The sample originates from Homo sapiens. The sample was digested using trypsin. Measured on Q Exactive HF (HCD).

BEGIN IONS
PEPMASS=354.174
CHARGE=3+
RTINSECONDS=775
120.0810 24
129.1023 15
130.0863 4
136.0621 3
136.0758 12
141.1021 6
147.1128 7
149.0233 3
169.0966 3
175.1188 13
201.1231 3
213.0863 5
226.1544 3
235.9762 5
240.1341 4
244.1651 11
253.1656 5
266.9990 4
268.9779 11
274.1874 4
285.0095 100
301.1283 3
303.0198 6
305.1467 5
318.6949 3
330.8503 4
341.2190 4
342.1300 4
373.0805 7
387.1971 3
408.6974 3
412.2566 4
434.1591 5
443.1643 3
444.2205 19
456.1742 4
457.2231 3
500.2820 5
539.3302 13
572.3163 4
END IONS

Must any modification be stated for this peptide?
No modifications to list.

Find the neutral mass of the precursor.
First m/z − 1.00728, then × 3: 1059.500 Da.

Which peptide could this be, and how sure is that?
FPDEKPGDR (0.99)

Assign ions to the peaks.
175.1188 y1
444.2205 y4
572.3163 y5
408.6974 y7++
457.2231 y8++
120.0810 imm F

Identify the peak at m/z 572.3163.
The peak at m/z 572.3163 is the ion y5, which here means the last 5 residues (KPGDR), charge 1+.

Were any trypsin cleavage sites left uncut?
There are none.

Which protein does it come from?
Intracellular hyaluronan-binding protein 4 (HABP4, Q5JVS0), residues 167 to 175.